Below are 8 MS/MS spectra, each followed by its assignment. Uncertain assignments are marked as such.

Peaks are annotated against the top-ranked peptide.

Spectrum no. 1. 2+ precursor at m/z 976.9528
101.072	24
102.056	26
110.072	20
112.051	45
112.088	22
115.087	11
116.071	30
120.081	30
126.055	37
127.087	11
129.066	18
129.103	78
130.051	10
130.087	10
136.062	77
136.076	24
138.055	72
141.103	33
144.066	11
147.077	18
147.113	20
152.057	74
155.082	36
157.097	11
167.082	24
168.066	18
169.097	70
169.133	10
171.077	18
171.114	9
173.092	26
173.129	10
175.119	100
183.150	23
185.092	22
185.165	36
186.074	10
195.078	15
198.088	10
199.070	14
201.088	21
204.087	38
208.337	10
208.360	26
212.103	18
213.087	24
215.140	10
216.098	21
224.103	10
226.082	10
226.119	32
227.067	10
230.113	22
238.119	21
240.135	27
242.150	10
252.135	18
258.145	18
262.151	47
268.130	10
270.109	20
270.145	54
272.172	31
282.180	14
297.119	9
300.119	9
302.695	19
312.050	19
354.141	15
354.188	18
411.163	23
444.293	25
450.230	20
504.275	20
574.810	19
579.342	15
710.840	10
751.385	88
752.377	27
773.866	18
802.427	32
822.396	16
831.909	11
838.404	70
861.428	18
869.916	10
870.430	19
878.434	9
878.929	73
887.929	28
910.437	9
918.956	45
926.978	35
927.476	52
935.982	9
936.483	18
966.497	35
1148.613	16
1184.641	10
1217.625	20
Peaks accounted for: y(1) 175.119, y(8) 838.404, b(3)-H2O 270.145, y(2) 262.151, y(9) 966.497, imm F 120.081, imm R-NH3 112.088, y(4) 450.230, y(11)-H3PO4²⁺ 574.810, a(2) 147.077, y(11)-H3PO4 1148.613
Top candidate: SSLTSGSSS[Phospho]IKSPGFSTSR
Confidence: weak
Runners-up: S[Phospho]SLTSGSSSIKSPGFSTSR [very weak]; SSLT[Phospho]SGSSSIKSPGFSTSR [very weak]; SSLTS[Phospho]GSSSIKSPGFSTSR [very weak]

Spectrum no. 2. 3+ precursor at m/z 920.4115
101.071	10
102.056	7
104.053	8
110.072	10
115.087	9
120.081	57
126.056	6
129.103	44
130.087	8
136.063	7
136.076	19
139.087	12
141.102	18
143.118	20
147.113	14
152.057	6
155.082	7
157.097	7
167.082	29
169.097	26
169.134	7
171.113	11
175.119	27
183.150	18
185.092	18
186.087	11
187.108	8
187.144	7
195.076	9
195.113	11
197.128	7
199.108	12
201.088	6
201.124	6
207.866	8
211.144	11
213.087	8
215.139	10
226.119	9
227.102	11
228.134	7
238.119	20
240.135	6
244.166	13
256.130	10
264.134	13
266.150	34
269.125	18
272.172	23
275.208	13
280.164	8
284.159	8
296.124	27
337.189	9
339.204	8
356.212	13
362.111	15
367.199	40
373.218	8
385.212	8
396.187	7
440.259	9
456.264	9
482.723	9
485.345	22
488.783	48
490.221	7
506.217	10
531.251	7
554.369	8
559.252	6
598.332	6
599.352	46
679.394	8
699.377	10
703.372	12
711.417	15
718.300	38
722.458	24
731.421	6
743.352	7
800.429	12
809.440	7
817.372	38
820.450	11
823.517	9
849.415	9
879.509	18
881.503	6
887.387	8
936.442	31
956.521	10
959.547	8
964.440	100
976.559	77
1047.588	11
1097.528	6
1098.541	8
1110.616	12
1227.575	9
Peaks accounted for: b(8) 964.440, imm F 120.081, y(1)-H2O 129.103, b(7) 817.372, b(6) 718.300, a(8) 936.442, y(7)-H3PO4 722.458, y(4) 485.345, PPS[Phospho] internal 362.111, y(1) 147.113, y(2) 275.208, y(11)-H3PO4 1110.616, b(4) 506.217, b(8)²⁺ 482.723, y(16)-H3PO4²⁺ 849.415, b(11)-H3PO4 1227.575, y(1)-NH3 130.087, y(5)-H3PO4 554.369, imm M 104.053, b(9)²⁺ 531.251, imm E 102.056
Top candidate: MMSRPDVFPPS[Phospho]PESAETPAS[Phospho]PLKK
Confidence: moderate
Runners-up: MMSRPDVFPPSPESAET[Phospho]PAS[Phospho]PLKK [very weak]; MMSRPDVFPPS[Phospho]PESAET[Phospho]PASPLKK [very weak]
Protein match: Zinc finger C2H2 LYAR-type domain-containing protein (NCU03274, V5IR20); Position in protein: 234-257

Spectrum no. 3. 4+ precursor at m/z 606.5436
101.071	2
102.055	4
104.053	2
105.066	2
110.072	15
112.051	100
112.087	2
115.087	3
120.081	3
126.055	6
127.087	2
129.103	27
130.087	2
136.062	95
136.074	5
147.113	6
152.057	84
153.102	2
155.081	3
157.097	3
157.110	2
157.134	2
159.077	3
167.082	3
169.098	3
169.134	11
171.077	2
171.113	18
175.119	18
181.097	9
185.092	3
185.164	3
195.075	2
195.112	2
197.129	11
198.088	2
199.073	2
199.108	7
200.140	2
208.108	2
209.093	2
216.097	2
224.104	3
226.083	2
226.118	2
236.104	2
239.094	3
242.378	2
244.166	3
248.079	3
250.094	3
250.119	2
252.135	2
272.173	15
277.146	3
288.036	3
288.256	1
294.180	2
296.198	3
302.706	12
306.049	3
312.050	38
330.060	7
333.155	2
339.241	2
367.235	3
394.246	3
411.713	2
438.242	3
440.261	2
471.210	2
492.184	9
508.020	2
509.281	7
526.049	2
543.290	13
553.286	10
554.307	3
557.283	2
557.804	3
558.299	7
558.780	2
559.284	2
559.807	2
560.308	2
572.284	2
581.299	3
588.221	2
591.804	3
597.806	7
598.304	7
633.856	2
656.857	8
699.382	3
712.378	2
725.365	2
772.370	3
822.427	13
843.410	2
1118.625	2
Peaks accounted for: y(1) 175.119, a(2) 171.113, imm H 110.072, y(8) 822.427, y(5) 553.286, b(2)-H2O 181.097, y(13)²⁺ 656.857, b(2) 199.108, y(5)²⁺ 277.146, y(13)³⁺ 438.242, y(11) 1118.625, y(11)²⁺+i 560.308, y(8)²⁺ 411.713, y(7) 725.365, imm R-NH3 112.087, y(11)²⁺ 559.807, y(1)-H2O 157.110
Top candidate: TPPVVAST[Phospho]PT[Phospho]PPPAKPTAPSHGR
Confidence: very weak
Runners-up: TPPVVAS[Phospho]T[Phospho]PTPPPAKPTAPSHGR [very weak]; TPPVVAS[Phospho]TPT[Phospho]PPPAKPTAPSHGR [very weak]; T[Phospho]PPVVAST[Phospho]PTPPPAKPTAPSHGR [very weak]

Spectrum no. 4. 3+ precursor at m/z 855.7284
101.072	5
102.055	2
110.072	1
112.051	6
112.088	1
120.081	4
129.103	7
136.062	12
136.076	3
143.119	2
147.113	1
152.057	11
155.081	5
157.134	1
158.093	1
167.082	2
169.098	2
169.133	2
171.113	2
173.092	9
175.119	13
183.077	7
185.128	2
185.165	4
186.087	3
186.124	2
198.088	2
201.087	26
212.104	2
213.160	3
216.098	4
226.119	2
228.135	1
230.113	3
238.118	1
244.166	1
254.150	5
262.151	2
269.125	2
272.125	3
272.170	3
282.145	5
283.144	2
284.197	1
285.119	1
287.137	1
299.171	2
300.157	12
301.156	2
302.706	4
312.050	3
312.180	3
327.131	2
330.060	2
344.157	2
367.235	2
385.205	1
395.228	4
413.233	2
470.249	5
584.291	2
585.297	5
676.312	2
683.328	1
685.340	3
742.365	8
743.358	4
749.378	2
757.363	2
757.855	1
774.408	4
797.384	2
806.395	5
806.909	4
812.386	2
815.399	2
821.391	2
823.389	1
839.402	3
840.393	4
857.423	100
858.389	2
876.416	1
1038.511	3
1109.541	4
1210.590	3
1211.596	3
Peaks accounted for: b(2) 201.087, y(1) 175.119, b(3) 300.157, a(2) 173.092, y(7) 742.365, b(2)-H2O 183.077, y(4) 470.249, b(3)-H2O 282.145, imm Q 101.072, y(11)-H3PO4 1109.541, AGS internal 216.098, b(4)-H2O 395.228, y(2) 312.180, y(12)-H3PO4+i 1211.596, y(12)-H3PO4 1210.590, y(10)-H3PO4 1038.511, y(6) 685.340, y(5) 584.291, AGS-H2O internal 198.088, b(4) 413.233, a(1) 102.055, NTQ internal 344.157, ANT-H2O internal 269.125, LAN internal 299.171, imm H 110.072, y(1)-NH3 158.093, ANT internal 287.137, AVL internal 284.197, imm R-NH3 112.088
Top candidate: EAVLANTQAGSSQTAS[Phospho]LNGTNGTHR
Confidence: strong
Precursor mass error: +0.7 ppm; Matched intensity: 34%; Protein match: Protein efr-3 (efr-3, Q7SHX8); Position in protein: 838-862

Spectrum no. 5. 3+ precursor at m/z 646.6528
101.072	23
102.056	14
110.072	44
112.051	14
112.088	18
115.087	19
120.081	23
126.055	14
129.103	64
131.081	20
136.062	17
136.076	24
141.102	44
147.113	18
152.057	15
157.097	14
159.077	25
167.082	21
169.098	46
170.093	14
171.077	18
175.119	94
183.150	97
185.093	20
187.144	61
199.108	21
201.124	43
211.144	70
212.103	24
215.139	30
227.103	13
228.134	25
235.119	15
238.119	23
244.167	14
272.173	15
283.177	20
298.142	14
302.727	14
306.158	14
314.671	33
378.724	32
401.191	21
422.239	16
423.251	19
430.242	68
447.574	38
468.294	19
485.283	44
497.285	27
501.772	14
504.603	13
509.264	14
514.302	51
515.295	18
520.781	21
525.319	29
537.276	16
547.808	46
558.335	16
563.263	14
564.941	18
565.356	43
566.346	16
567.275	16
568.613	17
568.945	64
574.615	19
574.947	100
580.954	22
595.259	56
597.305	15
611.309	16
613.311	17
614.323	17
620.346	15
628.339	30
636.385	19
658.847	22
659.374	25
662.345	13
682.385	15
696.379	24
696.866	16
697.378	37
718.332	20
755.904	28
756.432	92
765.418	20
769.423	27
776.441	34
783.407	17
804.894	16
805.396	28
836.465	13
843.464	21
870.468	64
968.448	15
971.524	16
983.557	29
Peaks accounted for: y(1) 175.119, y(7) 756.432, y(4) 430.242, b(5) 595.259, y(7)²⁺ 378.724, b(5)-H3PO4 497.285, y(6) 659.374, y(8) 843.464, imm R-NH3 112.088, y(5) 558.335, y(8)²⁺ 422.239, y(10) 971.524
Top candidate: RTS[Phospho]AVPSSTGASPTKPSAR
Confidence: weak
Runners-up: RT[Phospho]SAVPSSTGASPTKPSAR [very weak]

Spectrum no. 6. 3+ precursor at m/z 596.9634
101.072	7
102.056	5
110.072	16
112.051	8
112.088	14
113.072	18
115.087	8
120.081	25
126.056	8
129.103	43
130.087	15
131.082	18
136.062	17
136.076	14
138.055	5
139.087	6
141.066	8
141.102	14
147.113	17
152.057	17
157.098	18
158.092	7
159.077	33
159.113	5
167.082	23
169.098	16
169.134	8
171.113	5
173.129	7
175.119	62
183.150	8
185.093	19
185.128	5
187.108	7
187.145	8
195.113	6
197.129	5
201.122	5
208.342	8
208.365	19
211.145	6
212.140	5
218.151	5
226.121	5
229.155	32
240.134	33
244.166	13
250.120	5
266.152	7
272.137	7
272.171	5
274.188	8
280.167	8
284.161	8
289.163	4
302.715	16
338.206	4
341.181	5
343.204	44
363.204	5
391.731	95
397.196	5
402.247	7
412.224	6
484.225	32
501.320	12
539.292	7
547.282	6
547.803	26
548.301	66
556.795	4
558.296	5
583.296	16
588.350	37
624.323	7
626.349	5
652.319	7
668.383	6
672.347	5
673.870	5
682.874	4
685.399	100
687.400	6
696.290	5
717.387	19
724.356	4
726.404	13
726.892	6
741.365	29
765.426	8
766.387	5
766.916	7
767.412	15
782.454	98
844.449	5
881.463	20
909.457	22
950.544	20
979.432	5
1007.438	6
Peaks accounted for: y(6) 685.399, y(7) 782.454, y(7)²⁺ 391.731, y(1) 175.119, y(6)²⁺ 343.204, y(5) 588.350, b(2) 159.077, b(3)-H2O 240.134, b(8)-H3PO4 741.365, PS-H2O internal 167.082, b(10)-H3PO4 909.457, y(9) 950.544, y(14)-H3PO4²⁺ 717.387, PS internal 185.093, a(2) 131.082, PS-CO internal 157.098, PA internal 169.098, imm R-NH3 112.088, PA-CO internal 141.102, y(4) 501.320, b(2)-H2O 141.066, y(7)-NH3 765.426, PSV internal 284.161, TV-CO internal 173.129, y(15)-H3PO4²⁺ 766.916, PAP internal 266.152, y(2)-NH3 272.137, y(3) 402.247, VS internal 187.108, y(1)-NH3 158.092, y(6)-NH3 668.383, b(10) 1007.438, PP internal 195.113, y(13)-H3PO4²⁺ 673.870, y(14)²⁺ 766.387, PAPP internal 363.204, VS-CO internal 159.113, TV internal 201.122, b(7) 672.347, b(6) 558.296, y(2) 289.163
Top candidate: GTVSGRNS[Phospho]PAPPSVLNR
Confidence: very strong
Precursor mass error: +0.2 ppm; Matched intensity: 56%; Protein match: ubiquitinyl hydrolase 1 (NCU00480, Q7RWU7); Position in protein: 410-426

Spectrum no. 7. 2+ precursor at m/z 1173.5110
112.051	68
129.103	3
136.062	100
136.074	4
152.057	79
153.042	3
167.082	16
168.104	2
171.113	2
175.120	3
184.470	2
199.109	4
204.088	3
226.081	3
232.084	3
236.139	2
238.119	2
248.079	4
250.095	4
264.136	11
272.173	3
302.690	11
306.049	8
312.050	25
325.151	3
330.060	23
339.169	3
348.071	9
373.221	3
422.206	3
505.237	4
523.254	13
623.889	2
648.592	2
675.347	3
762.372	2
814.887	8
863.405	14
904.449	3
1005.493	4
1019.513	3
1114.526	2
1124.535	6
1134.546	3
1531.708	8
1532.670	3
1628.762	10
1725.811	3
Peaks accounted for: y(17)²⁺ 863.405, b(6)-H3PO4 523.254, y(16) 1628.762, y(15) 1531.708, y(16)²⁺ 814.887, prec-H3PO4²⁺ 1124.535, b(2) 199.109, y(10) 1005.493, b(4)-H2O 339.169, y(3) 373.221, y(1) 175.120, y(17) 1725.811, y(9) 904.449, y(11) 1134.546, y(6) 675.347, a(2) 171.113, b(12)-H3PO4 1114.526, y(7) 762.372
Top candidate: TPTGPS[Phospho]PPPANDETAASSTNPTR
Confidence: moderate
Runners-up: TPT[Phospho]GPSPPPANDETAASSTNPTR [very weak]; T[Phospho]PTGPSPPPANDETAASSTNPTR [very weak]
Protein match: Spindle assembly checkpoint component MAD1 (NCU04428, Q7RZ46); Position in protein: 92-114

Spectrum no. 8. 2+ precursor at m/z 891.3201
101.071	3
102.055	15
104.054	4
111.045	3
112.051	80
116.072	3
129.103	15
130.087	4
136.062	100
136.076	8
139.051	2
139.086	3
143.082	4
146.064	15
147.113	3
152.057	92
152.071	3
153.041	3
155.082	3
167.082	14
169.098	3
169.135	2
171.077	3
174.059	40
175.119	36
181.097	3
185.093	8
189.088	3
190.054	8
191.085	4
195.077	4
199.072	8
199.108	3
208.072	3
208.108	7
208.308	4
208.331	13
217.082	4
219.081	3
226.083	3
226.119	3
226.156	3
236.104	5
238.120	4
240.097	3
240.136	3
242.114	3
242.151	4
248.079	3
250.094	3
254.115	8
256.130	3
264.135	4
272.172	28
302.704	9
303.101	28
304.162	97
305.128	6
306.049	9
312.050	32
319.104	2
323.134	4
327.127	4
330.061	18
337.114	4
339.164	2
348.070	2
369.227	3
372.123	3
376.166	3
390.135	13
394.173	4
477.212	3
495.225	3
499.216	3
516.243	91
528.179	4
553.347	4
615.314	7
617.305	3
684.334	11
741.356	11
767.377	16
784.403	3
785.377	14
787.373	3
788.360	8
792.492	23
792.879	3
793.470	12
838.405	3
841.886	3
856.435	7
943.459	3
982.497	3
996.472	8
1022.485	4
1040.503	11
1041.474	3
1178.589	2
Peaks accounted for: y(2) 304.162, y(4) 516.243, b(1) 174.059, y(1) 175.119, b(2) 303.101, imm E 102.055, a(1) 146.064, y(7)-H3PO4 785.377, b(3) 390.135, y(6)-H3PO4 684.334, y(10)-H3PO4 1040.503, y(5) 615.314, imm M 104.054, PSA-H2O internal 238.120, PSA internal 256.130, y(9)-H3PO4 943.459, y(4)-NH3 499.216, b(3)-H2O 372.123
Top candidate: [Acetyl]-MESSS[Phospho]PSATS[Phospho]VPDER
Confidence: weak
Runners-up: [Acetyl]-MESS[Phospho]SPSATS[Phospho]VPDER [weak]; [Acetyl]-MESSS[Phospho]PSAT[Phospho]SVPDER [very weak]
Protein match: MYND domain-containing protein (NCU00089, U9WGN3); Position in protein: 1-15

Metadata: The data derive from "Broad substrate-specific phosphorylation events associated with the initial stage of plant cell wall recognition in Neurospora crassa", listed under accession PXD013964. The sample was prepared from Neurospora crassa. The peptides come from proteins digested with trypsin. MS instrument: Q Exactive.